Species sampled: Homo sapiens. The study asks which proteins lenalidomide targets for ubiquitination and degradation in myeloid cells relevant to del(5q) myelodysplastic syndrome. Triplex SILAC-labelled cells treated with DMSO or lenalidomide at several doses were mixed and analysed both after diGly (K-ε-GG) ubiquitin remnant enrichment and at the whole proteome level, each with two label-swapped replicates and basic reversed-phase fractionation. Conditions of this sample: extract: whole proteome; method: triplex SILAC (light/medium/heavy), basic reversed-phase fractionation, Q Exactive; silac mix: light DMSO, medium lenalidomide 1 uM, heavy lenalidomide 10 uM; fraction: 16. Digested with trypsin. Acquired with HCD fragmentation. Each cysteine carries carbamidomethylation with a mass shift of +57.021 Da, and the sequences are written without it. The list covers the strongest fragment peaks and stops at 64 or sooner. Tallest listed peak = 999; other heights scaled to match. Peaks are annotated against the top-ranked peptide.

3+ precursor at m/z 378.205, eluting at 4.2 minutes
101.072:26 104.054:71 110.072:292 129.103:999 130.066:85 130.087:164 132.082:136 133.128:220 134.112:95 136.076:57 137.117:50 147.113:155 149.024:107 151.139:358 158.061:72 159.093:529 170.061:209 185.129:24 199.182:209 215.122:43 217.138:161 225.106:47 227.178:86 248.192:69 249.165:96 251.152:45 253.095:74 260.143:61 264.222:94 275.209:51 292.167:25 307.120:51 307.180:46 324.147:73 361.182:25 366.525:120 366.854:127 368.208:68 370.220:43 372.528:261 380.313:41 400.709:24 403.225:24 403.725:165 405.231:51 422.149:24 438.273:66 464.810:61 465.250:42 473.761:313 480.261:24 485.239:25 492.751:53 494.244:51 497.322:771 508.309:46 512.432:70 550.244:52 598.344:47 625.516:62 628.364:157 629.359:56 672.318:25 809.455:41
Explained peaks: y1 +K (147.113) | y2 +K (275.209) | y3 +Y (438.273) | y6 +DKQ (809.455) | y6 2+ (405.231) | y7 2+ +H (473.761) | b2 +WH (324.147) | y1-H2O (129.103) | y1-NH3 (130.087) | y7-NH3 2+ (465.250) | b4-NH3 (550.244) | b7-NH3 2+ (485.239) | prec-NH3 3+ (372.528) | Q immonium (101.072) | H immonium (110.072) | Y immonium (136.076) | W immonium (159.093)
Best hit: WHDKQYKK
Estimated confidence: high
Calculated monoisotopic mass: 1131.5825 Da
Explained intensity: 41%
Source protein: Small ribosomal subunit protein uS12 (RPS23, P62266)
Position in protein: 22-29
Precursor neutral mass: 1131.593 Da
Order not fixed by the main ion series: D3-Q5